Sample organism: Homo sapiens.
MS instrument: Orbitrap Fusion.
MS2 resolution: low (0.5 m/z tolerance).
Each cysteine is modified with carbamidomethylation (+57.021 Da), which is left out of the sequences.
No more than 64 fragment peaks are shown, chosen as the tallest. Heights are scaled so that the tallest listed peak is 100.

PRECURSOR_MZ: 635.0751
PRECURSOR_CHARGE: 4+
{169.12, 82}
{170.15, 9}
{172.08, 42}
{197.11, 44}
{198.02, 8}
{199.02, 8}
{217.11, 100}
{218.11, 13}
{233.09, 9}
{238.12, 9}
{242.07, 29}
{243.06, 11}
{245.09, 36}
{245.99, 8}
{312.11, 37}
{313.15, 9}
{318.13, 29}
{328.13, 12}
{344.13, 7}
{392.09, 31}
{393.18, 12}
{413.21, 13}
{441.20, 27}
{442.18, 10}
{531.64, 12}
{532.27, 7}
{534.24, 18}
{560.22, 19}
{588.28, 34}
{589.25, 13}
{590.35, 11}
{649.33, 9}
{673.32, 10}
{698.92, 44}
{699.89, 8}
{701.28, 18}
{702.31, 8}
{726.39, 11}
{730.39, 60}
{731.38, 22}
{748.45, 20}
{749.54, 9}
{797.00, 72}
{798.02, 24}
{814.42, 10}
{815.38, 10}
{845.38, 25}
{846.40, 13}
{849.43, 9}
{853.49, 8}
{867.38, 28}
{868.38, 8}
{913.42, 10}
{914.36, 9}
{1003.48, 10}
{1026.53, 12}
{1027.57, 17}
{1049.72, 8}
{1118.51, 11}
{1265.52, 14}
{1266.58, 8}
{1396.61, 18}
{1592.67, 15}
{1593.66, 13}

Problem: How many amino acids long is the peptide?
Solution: Its length is 21 residues.

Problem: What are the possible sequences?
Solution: MLPVDEFLPVMFDK(+8.01)HPVSEYK(+8.01) [99%]

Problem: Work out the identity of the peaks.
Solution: a2 217.11, y13(2+) 797.00, y6 730.39, y11(2+) 698.92, b2 245.09, y2 318.13, y7 867.38, b4 441.20, y6+i 731.38, y12(2+) 748.45, y11 1396.61, b12-H2O(2+) 701.28, y4 534.24, y13 1592.67, y10 1265.52, a4 413.21, y13+i 1593.66, y13(3+) 531.64, y9 1118.51, b4+i 442.18, b7-H2O 814.42, y8 1003.48, y7-H2O 849.43, y7+i 868.38, y10+i 1266.58, y14(2+) 853.49

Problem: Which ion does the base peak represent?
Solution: The identity of the m/z 217.11 peak is a2: the first 2 residues (ML), charge 1+, minus CO.

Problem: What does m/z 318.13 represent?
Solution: You are looking at y2 at m/z 318.13, which corresponds to the last 2 residues (YK), charge 1+.

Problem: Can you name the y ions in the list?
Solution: y2, y4, y6, y7, y8, y9, y10, y11, y12, y13 and y14.

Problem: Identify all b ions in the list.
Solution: b2 and b4.